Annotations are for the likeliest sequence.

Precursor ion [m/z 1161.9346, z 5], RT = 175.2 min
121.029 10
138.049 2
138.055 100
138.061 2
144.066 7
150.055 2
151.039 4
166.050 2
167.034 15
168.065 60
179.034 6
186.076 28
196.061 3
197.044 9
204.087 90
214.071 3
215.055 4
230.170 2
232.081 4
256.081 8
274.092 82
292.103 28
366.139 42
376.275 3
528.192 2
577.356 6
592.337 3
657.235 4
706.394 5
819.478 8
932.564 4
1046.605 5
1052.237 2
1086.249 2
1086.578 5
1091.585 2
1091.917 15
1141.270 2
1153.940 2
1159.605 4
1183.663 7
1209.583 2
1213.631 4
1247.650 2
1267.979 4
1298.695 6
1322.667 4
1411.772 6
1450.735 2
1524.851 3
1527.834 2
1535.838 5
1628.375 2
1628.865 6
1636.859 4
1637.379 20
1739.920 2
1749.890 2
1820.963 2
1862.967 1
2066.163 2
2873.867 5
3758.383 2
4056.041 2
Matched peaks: 138.055: oxonium HexNAc fragment, 144.066: oxonium HexNAc fragment, 168.065: oxonium HexNAc-2H2O, 186.076: oxonium HexNAc-H2O, 204.087: oxonium HexNAc, 230.170: cleaved tag, 274.092: oxonium NeuAc-H2O, 292.103: oxonium NeuAc, 366.139: oxonium HexHexNAc, 376.275: y1, 528.192: oxonium Hex2HexNAc, 577.356: y3, 592.337: y8++, 657.235: oxonium HexHexNAcNeuAc, 706.394: y4, 819.478: y5, 932.564: y6, 1046.605: y7, 1091.917: Y1+++, 1159.605: Y2+++, 1183.663: y8, 1213.631: Y3+++, 1247.650: b9, 1298.695: y9, 1411.772: y10, 1524.851: y11, 1535.838: Y0++, 1637.379: Y1++
Rank 1: [TMT6plex]-AFENVTDLQWLILDHNLLENSK[TMT6plex] carrying about 2733 Da of N-glycan of unsettled composition, taking the precursor as the M+2 isotope peak (90%)

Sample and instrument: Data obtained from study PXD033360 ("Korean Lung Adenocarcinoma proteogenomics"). Sample organism: Homo sapiens. Conditions of this sample: material: lung tissue; clinical group: never-smoker lung adenocarcinoma without EGFR or ALK alteration; extract: tryptic peptides, high-pH reversed-phase fraction, global proteome; fraction: 12. Digest: trypsin. Spectra were recorded on Q Exactive using HCD fragmentation.